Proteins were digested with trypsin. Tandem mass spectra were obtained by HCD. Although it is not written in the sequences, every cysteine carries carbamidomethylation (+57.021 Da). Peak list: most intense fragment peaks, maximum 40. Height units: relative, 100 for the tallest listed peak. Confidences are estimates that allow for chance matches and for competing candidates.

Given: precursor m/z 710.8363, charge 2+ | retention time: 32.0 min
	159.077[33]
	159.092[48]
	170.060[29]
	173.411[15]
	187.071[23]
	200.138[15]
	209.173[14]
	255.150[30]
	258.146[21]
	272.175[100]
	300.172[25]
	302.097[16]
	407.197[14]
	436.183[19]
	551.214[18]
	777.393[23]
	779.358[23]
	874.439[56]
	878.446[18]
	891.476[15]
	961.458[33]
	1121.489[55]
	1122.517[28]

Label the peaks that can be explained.
a2 272.175; y7 874.439; y9 1121.489; imm W 159.092; y8 961.458; b2 300.172; y6 777.393; y2-H2O 258.146; y3 436.183; y4 551.214

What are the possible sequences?
  WICSPLLDCEK, 99%